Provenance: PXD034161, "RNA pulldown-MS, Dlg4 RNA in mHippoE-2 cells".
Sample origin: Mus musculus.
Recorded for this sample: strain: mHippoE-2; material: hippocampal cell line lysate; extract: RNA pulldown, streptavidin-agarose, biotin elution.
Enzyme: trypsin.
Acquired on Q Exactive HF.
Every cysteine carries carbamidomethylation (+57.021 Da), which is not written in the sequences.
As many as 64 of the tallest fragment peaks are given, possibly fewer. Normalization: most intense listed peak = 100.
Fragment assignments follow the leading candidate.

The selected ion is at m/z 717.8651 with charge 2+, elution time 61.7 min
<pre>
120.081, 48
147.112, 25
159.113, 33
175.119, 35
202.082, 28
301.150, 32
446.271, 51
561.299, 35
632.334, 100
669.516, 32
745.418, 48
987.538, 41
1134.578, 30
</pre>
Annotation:
175.119 → y1 +R
446.271 → y4 +GTL
561.299 → y5 +N(deam)
632.334 → y6 +A
745.418 → y7 +I
987.538 → y9 +EL
1134.578 → y10 +M(ox)
202.082 → b2 +NS
301.150 → b3 +V
Shortlist: {"NSVM(ox)ELIAN(deam)GTLR": "99%"}
Modifications: oxidation on M4 and deamidation on N9
Elemental formula: C59H103N17O22S
Monoisotopic mass: 1433.7184 Da
Mass error: -1.9 ppm
Intensity explained: 74%
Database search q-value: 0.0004
Protein match: Exportin-5 (Xpo5, Q924C1)
Location: 92-104
Order not shown by the fragments: N1-S2, E5-L6, G10-L12